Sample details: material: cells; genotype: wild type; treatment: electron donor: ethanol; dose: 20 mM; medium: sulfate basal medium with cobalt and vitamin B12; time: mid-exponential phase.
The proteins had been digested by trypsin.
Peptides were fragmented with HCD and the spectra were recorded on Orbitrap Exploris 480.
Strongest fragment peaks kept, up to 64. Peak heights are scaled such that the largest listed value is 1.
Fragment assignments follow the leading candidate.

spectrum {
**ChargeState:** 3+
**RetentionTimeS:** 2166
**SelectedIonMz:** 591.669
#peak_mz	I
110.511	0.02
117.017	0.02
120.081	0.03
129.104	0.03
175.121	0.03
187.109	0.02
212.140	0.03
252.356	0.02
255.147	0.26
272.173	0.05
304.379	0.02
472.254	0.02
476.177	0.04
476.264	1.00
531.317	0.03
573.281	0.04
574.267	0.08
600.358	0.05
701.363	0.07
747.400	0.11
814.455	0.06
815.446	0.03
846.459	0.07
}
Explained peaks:
- 531.317: y5
- 747.400: y7 +SE
- 846.459: y8 +V
- 701.363: b6
- 814.455: b7 +L
- 129.104: y1-H2O
- 187.109: a2
- 120.081: immonium F
Peptide call: DVKPFNLLVSEGDVLK
How sure: very likely
Intensity explained: 20%
From protein: Serine/threonine protein kinase (C3Y92_02900, A0A4P6HGN6)
Location: 141-156